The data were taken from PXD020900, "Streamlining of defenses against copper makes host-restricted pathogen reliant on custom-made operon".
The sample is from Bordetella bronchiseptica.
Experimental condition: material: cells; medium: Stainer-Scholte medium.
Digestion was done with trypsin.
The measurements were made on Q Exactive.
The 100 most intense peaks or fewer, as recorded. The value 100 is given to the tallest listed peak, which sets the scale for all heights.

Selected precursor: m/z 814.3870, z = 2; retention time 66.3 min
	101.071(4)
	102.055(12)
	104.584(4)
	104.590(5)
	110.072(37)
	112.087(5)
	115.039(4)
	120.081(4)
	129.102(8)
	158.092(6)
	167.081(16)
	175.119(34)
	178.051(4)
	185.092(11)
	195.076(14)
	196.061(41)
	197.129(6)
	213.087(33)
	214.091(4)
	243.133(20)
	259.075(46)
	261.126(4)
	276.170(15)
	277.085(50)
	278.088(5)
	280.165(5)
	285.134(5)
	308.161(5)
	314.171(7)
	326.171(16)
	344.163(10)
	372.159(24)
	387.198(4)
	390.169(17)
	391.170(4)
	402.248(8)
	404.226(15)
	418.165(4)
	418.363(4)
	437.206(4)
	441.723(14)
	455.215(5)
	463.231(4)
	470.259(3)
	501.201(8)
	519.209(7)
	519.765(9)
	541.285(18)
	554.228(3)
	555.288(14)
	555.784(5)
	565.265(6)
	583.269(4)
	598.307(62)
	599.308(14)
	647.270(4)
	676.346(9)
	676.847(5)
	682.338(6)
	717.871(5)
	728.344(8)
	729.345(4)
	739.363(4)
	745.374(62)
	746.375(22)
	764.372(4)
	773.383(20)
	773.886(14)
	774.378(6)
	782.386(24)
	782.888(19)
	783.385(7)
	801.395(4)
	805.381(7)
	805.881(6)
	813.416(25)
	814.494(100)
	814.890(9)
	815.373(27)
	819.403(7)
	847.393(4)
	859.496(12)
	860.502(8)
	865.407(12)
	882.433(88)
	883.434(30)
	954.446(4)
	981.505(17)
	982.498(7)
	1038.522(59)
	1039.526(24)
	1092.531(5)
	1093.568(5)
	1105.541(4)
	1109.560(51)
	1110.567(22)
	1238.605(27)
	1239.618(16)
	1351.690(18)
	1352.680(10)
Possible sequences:
#1 EM(ox)LEAGVHFGHQTR | 99%
Mods: oxidation on M2
Mass error: +1.3 ppm
Cleavages seen: 12 of 13
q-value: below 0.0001
Source protein: Small ribosomal subunit protein uS2 (rpsB, Q7WJ94)
Protein positions: 6-19
Species: Bordetella bronchiseptica
Measured neutral mass: 1626.759 Da
Peaks accounted for: 175.119 (y1), 276.170 (y2), 404.226 (y3), 541.285 (y4), 598.307 (y5), 745.374 (y6), 882.433 (y7), 441.723 (y7++), 981.505 (y8), 1038.522 (y9), 519.765 (y9++), 1109.560 (y10), 555.288 (y10++), 1238.605 (y11), 1351.690 (y12), 676.346 (y12++), 277.085 (b2), 390.169 (b3), 519.209 (b4), 647.270 (b6), 158.092 (y1-NH3), 387.198 (y3-NH3), 728.344 (y6-NH3), 865.407 (y7-NH3), 1092.531 (y10-NH3), 213.087 (b2-CH4SO), 259.075 (b2-H2O), 326.171 (b3-CH4SO), 372.159 (b3-H2O), 455.215 (b4-CH4SO), 501.201 (b4-H2O), 583.269 (b6-CH4SO), 682.338 (b7-CH4SO), 819.403 (b8-CH4SO), 102.055 (a1), 782.386 (precursor-CH4SO++), 805.381 (precursor-H2O++), 243.133 (internal LE), 261.126 (internal M(ox)L), 285.134 (internal HF), 314.171 (internal LEA), 101.071 (Imm-Q), 110.072 (Imm-H), 112.087 (Imm-R-NH3), 120.081 (Imm-F), 214.091 (b2-CH4SO isotope), 278.088 (b2 isotope), 391.170 (b3 isotope), 599.308 (y5 isotope), 676.847 (y12++ isotope), 729.345 (y6-NH3 isotope), 746.375 (y6 isotope), 782.888 (precursor-CH4SO++ isotope), 783.385 (precursor-CH4SO++ 2nd isotope), 805.881 (precursor-H2O++ isotope), 883.434 (y7 isotope), 1039.526 (y9 isotope), 1110.567 (y10 isotope), 1239.618 (y11 isotope)